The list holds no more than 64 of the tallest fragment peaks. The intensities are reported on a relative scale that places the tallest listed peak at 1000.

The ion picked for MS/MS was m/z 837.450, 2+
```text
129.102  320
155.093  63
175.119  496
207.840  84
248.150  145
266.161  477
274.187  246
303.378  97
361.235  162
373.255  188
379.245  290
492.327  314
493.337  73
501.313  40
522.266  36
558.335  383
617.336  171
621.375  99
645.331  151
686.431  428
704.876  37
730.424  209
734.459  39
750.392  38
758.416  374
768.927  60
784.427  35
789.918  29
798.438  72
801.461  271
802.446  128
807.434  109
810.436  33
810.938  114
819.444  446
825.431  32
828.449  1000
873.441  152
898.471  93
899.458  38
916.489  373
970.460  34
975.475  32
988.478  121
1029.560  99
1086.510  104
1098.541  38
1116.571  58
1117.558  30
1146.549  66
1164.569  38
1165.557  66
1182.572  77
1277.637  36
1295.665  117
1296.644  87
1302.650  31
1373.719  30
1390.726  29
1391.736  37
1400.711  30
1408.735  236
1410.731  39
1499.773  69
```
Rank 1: HKIIELDDKGQVVR with an aluminium ion in place of three protons (+23.958 Da) (unlocalised)
Probability correct: 0.90
From protein: Gamma-butyrobetaine dioxygenase (BBOX1, O75936); Location: 275-288; Species: Homo sapiens; Observed mass: 1672.885 Da
Annotation: 175.119 is y1+; 274.187 is y2+; 373.255 is y3+; 501.313 is y4+; 558.335 is y5+; 686.431 is y6+; 801.461 is y7+; 916.489 is y8+; 1029.560 is y9+; 1182.572 is y10+; 1295.665 is y11+; 1408.735 is y12+; 704.876 is y12++; 768.927 is y13++; 266.161 is b2+; 379.245 is b3+; 492.327 is b4+; 645.331 is b5+; 758.416 is b6+; 873.441 is b7+; 988.478 is b8+; 1116.571 is b9+; 1400.711 is b12+; 1499.773 is b13+; 750.392 is b13++; 784.427 is y7-NH3+; 898.471 is y8-H2O+; 899.458 is y8-NH3+; 1164.569 is y10-H2O+; 1165.557 is y10-NH3+; 1277.637 is y11-H2O+; 1390.726 is y12-H2O+; 248.150 is b2-H2O+; 361.235 is b3-H2O+; 970.460 is b8-H2O+; 1098.541 is b9-H2O+; 617.336 is a5+; 730.424 is a6+; 828.449 is parent-H2O++; 1391.736 is y12-H2O+ 13C

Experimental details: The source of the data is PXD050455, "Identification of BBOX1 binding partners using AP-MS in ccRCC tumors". The analysed material came from Homo sapiens. The sample: material: cell-derived xenograft tumor; extract: HA-agarose immunoprecipitate, tryptic digest. Proteolysis: trypsin. The fragmentation method was HCD, and the measurements were made on Q Exactive HF.